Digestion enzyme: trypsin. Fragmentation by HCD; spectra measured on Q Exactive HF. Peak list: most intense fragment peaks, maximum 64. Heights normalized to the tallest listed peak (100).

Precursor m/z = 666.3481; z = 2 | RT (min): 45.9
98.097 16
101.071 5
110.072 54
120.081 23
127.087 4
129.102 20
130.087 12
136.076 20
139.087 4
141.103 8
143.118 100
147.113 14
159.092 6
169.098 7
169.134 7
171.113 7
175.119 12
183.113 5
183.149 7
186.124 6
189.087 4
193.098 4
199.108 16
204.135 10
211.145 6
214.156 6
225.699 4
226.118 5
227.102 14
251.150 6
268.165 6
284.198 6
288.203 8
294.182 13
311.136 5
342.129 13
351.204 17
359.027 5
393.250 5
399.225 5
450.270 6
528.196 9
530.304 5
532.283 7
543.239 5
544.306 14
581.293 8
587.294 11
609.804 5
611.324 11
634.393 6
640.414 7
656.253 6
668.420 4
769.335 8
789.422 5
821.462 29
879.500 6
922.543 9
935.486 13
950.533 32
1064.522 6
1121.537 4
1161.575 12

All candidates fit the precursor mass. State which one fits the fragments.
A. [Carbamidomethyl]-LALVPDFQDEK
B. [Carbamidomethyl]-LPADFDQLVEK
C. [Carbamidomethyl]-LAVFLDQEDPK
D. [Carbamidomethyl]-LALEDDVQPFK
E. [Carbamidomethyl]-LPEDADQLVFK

Candidate E. Looking at matched b and y ions, we get 4 for A, 6 for B, 4 for C, 5 for D and 10 for E.

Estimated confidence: 90%
Fragment annotation:
  101.071 imm(Q)
  120.081 imm(F)
  129.102 y1-H2O
  130.087 y1-NH3
  143.118 a1
  147.113 y1
  171.113 b1
  268.165 b2
  294.182 y2
  342.129 internal-PED
  393.250 y3
  528.196 internal-PEDAD
  581.293 y10++
  634.393 y5
  656.253 internal-PEDADQ
  935.486 y8
  1064.522 y9
  1161.575 y10